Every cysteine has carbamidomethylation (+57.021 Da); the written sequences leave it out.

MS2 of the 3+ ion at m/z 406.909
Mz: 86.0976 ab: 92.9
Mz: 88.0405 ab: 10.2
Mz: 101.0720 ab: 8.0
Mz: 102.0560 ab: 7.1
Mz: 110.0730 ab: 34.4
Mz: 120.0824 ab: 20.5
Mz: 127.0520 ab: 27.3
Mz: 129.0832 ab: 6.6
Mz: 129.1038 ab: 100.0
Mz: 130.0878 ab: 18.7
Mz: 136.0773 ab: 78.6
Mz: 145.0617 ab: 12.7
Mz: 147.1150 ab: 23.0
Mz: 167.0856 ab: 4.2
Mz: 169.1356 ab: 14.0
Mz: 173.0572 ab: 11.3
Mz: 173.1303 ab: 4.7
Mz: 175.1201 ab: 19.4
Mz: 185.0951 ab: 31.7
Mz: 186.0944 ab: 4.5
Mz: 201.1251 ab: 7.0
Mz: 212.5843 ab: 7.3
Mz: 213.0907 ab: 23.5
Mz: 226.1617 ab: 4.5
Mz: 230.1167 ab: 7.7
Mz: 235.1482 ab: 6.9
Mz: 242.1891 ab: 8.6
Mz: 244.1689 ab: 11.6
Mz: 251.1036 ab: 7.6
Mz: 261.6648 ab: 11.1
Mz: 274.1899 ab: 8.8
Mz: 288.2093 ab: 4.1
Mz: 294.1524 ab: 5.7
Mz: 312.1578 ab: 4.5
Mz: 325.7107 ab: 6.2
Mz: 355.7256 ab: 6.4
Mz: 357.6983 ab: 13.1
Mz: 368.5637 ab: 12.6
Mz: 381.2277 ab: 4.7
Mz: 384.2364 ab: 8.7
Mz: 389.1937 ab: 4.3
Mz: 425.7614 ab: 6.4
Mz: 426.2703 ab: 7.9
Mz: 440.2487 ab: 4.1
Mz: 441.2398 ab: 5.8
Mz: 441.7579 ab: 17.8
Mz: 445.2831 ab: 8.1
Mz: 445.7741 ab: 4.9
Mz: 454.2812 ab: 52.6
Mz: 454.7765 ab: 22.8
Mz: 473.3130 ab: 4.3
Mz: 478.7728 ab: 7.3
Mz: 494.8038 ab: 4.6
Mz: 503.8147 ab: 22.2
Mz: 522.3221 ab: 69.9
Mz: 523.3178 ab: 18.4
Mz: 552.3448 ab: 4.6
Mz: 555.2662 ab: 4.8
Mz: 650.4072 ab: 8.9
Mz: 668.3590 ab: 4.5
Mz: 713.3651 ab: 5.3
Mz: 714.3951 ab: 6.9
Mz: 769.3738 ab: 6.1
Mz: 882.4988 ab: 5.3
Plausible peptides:
* DPVGSLKPHLR	99%
Elemental formula: C54H91N17O15
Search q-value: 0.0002
Protein match: Transcription factor Jun (JUN, P05412)
Protein's organism: Homo sapiens
Neutral mass: 1217.705 Da
Termini: one end was not made by the enzyme
Residues whose order the peaks leave open: S5-L6, P8-H9
Fragment ions:
* 86.0976 = L/I immonium
* 522.3221 = y4
* 454.2812 = y8++
* 110.0730 = H immonium
* 185.0951 = a2
* 213.0907 = b2
* 503.8147 = y9++
* 175.1201 = y1
* 368.5637 = y10+++
* 261.6648 = y4++
* 88.0405 = a1
* 650.4072 = y5
* 445.2831 = y8-H2O++
* 425.7614 = y7++
* 325.7107 = y5++
* 294.1524 = b3-H2O
* 445.7741 = y8-NH3++
* 552.3448 = y10++
* 494.8038 = y9-H2O++
* 312.1578 = b3
* 288.2093 = y2

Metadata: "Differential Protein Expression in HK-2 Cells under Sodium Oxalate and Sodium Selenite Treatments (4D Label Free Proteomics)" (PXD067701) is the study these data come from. Sample origin: Homo sapiens. Sample conditions: strain: HK-2; material: cells. The proteins had been digested by trypsin. MS/MS on Q Exactive, fragmentation by HCD.